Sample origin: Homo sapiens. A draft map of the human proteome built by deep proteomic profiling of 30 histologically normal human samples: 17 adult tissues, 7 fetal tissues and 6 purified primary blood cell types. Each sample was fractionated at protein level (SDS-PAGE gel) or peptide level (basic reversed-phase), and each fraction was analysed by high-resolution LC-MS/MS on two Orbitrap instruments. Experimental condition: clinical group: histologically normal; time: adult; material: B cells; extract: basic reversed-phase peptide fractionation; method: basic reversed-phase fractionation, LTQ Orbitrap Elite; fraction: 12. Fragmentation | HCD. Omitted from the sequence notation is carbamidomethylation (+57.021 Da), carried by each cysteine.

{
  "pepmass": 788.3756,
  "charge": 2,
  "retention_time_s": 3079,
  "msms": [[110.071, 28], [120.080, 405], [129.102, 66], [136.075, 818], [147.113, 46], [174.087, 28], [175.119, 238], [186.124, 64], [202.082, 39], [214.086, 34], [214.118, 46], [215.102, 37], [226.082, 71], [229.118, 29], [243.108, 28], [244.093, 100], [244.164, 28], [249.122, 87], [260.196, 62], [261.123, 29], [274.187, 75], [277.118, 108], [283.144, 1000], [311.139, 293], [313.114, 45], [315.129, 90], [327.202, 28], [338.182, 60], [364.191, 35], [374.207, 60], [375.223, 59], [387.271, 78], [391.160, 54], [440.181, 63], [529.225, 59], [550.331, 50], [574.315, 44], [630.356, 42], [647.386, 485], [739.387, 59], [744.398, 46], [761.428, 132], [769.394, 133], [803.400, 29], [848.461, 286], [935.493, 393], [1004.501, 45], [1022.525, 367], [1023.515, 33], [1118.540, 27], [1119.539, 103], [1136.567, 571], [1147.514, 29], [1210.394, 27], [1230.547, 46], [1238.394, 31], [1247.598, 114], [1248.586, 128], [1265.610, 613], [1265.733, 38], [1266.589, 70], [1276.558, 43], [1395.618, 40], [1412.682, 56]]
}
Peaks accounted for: 175.119: y1 | 274.187: y2 | 387.271: y3 | 550.331: y4 | 647.386: y5 | 761.428: y6 | 848.461: y7 | 935.493: y8 | 1022.525: y9 | 1136.567: y10 | 1265.610: y11 | 1412.682: y12 | 311.139: b2 | 440.181: b3 | 630.356: y5-NH3 | 744.398: y6-NH3 | 1119.539: y10-NH3 | 1247.598: y11-H2O | 1248.586: y11-NH3 | 283.144: a2 | 174.087: internal NS-CO | 202.082: internal NS | 226.082: internal EN-H2O | 244.093: internal EN | 249.122: internal FE-CO | 261.123: internal PY | 277.118: internal FE | 374.207: internal PYL | 391.160: internal FEN | 120.080: imm(F) | 136.075: imm(Y)
Top hit: YFENSSSNPYLVR - 99%
Chemical formula: C71H102N18O23; Theoretical neutral mass: 1574.7365 Da; Explained intensity: 82%; Taxon: Homo sapiens; Residues whose order the peaks leave open: none